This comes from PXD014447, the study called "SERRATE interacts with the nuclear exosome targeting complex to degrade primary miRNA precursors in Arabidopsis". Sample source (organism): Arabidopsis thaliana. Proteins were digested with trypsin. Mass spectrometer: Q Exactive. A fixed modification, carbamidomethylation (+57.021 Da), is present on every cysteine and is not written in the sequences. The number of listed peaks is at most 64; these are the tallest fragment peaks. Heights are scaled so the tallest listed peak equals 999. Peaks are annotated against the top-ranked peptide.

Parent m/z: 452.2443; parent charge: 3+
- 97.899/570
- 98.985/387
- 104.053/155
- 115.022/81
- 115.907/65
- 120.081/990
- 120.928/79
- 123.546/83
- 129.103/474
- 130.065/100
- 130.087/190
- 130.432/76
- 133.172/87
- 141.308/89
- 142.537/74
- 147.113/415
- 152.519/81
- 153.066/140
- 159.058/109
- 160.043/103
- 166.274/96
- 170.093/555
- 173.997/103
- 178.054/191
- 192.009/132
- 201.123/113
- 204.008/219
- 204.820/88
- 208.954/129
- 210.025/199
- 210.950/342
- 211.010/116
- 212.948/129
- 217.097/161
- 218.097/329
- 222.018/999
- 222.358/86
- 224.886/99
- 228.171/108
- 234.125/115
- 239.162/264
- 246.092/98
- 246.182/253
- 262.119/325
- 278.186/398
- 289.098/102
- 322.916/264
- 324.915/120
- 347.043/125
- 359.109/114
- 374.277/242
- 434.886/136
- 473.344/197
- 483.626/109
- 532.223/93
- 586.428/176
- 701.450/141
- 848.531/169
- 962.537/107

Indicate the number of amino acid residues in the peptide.
It has 11 residues.

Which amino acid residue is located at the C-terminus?
Lysine, symbol K.

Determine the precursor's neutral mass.
It comes to 1353.711 Da, via (m/z − 1.00728) × 3.

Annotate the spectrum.
120.081 [imm. F] | 129.103 [y1-H2O] | 147.113 [y1] | 218.097 [a2] | 246.182 [y2] | 374.277 [y3] | 473.344 [y4] | 130.087 [y1-NH3] | 586.428 [y5] | 848.531 [y7] | 104.053 [imm. M] | 701.450 [y6] | 228.171 [y2-H2O] | 246.092 [b2]

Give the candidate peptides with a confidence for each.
{"NMFNFDLVKVK": "almost certain"}

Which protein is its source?
Leucine-rich repeat protein FLOR 1 (FLR1, Q9LH52), residues 245 to 255; the same sequence is also encoded elsewhere (other genes: 1).

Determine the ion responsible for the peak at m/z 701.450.
The peak at m/z 701.450 comes from y6, that is, the last 6 residues (DLVKVK), charge 1+.

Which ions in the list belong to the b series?
b2.

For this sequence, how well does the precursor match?
m/z calculated: 452.2444. Resulting error: -0.3 ppm.